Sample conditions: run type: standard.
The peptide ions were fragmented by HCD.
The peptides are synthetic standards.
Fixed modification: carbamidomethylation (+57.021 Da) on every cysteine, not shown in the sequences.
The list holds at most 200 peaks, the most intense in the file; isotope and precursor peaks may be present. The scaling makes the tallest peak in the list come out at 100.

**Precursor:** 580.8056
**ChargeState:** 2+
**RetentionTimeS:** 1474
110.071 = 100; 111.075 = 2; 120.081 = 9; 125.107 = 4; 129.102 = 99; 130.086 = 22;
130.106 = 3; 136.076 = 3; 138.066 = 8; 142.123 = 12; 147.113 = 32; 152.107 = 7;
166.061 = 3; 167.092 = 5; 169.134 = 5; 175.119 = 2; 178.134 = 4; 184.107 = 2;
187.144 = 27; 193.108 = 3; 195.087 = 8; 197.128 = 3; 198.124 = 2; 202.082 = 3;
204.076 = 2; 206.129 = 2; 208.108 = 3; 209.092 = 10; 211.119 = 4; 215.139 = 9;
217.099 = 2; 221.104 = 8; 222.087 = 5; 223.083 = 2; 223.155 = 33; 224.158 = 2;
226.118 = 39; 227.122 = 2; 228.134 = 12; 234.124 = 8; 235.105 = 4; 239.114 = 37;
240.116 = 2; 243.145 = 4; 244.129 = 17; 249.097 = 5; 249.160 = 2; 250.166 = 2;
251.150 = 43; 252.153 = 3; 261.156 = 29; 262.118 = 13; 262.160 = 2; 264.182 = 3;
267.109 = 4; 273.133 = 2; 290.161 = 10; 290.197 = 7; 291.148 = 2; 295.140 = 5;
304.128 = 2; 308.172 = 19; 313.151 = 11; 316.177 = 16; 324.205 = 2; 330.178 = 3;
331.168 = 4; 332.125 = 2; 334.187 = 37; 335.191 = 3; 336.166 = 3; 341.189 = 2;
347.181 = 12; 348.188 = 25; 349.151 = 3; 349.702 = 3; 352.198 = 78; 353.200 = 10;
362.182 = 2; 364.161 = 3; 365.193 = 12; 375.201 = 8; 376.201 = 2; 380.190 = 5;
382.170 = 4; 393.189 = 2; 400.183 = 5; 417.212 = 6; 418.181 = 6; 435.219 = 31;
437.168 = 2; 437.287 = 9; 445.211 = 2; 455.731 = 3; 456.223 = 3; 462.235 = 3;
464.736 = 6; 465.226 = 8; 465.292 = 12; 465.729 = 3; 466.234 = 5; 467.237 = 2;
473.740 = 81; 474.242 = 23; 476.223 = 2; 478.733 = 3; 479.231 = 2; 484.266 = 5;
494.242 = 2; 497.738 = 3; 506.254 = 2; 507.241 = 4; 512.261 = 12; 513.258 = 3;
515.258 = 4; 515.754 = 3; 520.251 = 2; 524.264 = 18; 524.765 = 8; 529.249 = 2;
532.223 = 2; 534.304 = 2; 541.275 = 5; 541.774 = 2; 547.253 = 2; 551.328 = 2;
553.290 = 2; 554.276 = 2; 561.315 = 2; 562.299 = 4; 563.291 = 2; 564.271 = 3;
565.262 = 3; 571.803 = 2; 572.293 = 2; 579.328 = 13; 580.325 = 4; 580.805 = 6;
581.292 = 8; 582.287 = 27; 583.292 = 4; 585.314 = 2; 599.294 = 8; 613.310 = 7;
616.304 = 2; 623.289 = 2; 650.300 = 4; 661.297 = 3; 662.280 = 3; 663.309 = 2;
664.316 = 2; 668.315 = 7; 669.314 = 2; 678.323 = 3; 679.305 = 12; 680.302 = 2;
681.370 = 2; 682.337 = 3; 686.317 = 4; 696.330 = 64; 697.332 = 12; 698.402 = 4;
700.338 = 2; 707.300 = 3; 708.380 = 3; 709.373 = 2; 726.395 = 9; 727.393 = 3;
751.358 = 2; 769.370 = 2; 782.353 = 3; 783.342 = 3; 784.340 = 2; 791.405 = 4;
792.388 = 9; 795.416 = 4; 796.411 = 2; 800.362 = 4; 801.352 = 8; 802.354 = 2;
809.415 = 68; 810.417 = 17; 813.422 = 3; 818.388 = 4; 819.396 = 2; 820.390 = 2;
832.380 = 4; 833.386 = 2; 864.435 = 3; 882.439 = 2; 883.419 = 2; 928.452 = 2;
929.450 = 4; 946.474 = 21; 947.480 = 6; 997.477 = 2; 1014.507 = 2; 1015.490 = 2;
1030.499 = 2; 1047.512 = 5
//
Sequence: LTHLNFSSNK
ID confidence: 99%
PTMs: none
Calculated mass: 1159.5986 Da
Matched intensity: 69%
Backbone bonds with an ion: 8 of 9
Residues whose order the peaks leave open: N5-F6
Fragment matches: immonium H 110.07, immonium H iso1 111.08, immonium F 120.08, y1-H2O+ 129.10, y1-NH3+ 130.09, y1-H2O+ iso1 130.11, y1+ 147.11, a2+ 187.14, b2-H2O+ 197.13, int(SN) 202.08, int(TH-CO) 211.12, b2+ 215.14, int(FS-H2O) 217.10, int(TH-H2O) 221.10, int(HL-CO) 223.16, int(HL-CO) iso1 224.16, int(LN) 228.13, int(NF-CO) 234.12, int(FS) 235.11, int(TH) 239.11, int(TH) iso1 240.12, y2-H2O+ 243.15, y2-NH3+ 244.13, int(HL) 251.15, int(HL) iso1 252.15, y2+ 261.16, int(NF) 262.12, y2+ iso1 262.16, a3+ 324.21, y3-H2O+ 330.18, b3-H2O+ 334.19, b3-H2O+ iso1 335.19, y3+ 348.19, int(NFS) 349.15, b3+ 352.20, b3+ iso1 353.20, int(HLN) 365.19, int(LNF) 375.20, y4-H2O+ 417.21, y4+ 435.22, int(LNFS) 462.24, y8-H2O++ 464.74, y8-NH3++ 465.23, y8-NH3++ iso1 465.73, y8++ 473.74, y8++ iso1 474.24, int(HLNF) 512.26, y9-H2O++ 515.26, y9++ 524.26, y9++ iso1 524.77, b5-H2O+ 561.32, b5-NH3+ 562.30, y5-NH3+ 565.26, parent-H2O++ 571.80, parent-NH3++ 572.29, parent++ 580.81, y6-H2O+ 678.32, y6-NH3+ 679.31, y6-NH3+ iso1 680.30, y6+ 696.33, y6+ iso1 697.33, a6+ 698.40, b6-H2O+ 708.38, b6-NH3+ 709.37, b6+ 726.40, b6+ iso1 727.39, y7-H2O+ 791.41, y7-NH3+ 792.39, b7-H2O+ 795.42, y7+ 809.42, y7+ iso1 810.42, b7+ 813.42, b8-H2O+ 882.44, y8-NH3+ 929.45, y8+ 946.47, y8+ iso1 947.48, b9-NH3+ 997.48, b9+ 1014.51, y9-NH3+ 1030.50, y9+ 1047.51